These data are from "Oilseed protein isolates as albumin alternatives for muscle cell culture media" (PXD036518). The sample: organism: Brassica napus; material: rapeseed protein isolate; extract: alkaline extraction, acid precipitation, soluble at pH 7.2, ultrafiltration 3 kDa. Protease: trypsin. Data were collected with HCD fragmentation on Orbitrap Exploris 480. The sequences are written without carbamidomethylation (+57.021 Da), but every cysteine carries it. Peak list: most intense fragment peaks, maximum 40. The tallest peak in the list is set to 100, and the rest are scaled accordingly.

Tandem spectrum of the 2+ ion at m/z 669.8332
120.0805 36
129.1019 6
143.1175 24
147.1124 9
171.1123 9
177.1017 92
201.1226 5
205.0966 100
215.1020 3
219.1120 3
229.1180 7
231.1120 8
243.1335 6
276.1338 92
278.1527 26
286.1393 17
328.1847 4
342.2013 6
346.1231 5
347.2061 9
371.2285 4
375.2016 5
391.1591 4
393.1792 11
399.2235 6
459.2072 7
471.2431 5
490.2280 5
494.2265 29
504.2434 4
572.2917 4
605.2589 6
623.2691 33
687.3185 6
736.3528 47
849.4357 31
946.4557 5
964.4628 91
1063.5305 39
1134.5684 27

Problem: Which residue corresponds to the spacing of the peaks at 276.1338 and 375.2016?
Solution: A difference of 99.0678 is observed; it matches valine (V), residue mass 99.0684.

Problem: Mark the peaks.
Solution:
mz,ion
147.1124,y1
278.1527,y2
393.1792,y3
494.2265,y4
623.2691,y5
736.3528,y6
849.4357,y7
964.4628,y8
1063.5305,y9
1134.5684,y10
205.0966,b2
276.1338,b3
375.2016,b4
490.2280,b5
129.1019,y1-H2O
605.2589,y5-H2O
946.4557,y8-H2O
177.1017,a2
347.2061,a4
143.1175,int. AV-CO
171.1123,int. AV
201.1226,int. DI-CO
215.1020,int. VD
219.1120,int. FA
229.1180,int. DI
243.1335,int. IE
286.1393,int. AVD
328.1847,int. VDI
342.2013,int. DII
346.1231,int. ETD
399.2235,int. AVDI
459.2072,int. IETD
471.2431,int. DIIE
120.0805,immonium F

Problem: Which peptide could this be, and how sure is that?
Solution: GFAVDIIETDMK (0.99)

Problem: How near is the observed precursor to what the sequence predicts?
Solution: The error is -1.4 ppm relative to the theoretical m/z of 669.8341.

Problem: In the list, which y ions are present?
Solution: y1, y2, y3, y4, y5, y6, y7, y8, y9 and y10.

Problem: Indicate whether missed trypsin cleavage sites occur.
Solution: No site was missed.

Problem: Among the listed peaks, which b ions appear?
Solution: b2, b3, b4 and b5.